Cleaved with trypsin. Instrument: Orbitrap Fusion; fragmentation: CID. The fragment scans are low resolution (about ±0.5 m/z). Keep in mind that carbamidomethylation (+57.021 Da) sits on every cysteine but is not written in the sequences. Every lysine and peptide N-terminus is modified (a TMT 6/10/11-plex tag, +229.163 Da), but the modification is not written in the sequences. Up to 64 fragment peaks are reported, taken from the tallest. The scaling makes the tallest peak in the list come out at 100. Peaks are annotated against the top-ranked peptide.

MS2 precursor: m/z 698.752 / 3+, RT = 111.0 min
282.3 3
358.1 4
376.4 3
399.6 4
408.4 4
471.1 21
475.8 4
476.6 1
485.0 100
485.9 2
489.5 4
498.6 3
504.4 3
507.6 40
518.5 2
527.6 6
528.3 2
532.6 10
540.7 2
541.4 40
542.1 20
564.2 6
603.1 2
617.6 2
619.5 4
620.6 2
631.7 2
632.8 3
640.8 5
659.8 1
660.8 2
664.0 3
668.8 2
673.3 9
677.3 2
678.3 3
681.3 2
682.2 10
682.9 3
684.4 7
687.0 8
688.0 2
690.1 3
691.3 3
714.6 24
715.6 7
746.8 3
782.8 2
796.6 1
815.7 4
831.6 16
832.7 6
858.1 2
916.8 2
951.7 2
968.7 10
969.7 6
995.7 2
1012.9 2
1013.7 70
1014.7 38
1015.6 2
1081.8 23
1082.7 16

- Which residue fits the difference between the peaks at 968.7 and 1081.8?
  Delta = 113.1; match: leucine or isoleucine (L/I) (residue mass 113.1).

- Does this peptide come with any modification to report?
  No, none to report.

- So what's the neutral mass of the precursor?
  2093.234 Da, found by subtracting 1.00728 from the m/z and multiplying the difference by 3.

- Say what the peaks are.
  y1 +K at 376.4, y2 +Q at 504.4, y4 +PL at 714.6, y5 +T at 815.7, y5^2 at 408.4, y7 +PT at 1013.7, y7^2 at 507.6, y8^2 +I at 564.2, y10^2 +DH at 690.1, b3 +LLY at 619.5, b5 +PD at 831.6, b6 +H at 968.7, b6^2 at 485.0, b7 +I at 1081.8, b7^2 at 541.4, y7-H2O at 995.7, b7-H2O^2 at 532.6, b10-H2O^2 at 682.2, b3 13C at 620.6, y4 13C at 715.6, b5 13C at 832.7, b6 13C at 969.7, y7 13C at 1014.7, b7 13C at 1082.7

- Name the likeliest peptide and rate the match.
  LLYPDHIPTTPLQK, probability 0.99

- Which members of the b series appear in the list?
  b3, b5, b6 and b7.

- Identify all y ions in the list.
  y1, y2, y4, y5, y7, y8 and y10.

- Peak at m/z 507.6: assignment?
  It is y7^2 at m/z 507.6: the last 7 residues (PTTPLQK), charge 2+.

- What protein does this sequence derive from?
  Ubiquinone biosynthesis protein COQ4 homolog, mitochondrial (Coq4, Q8BGB8), residues 37 to 50.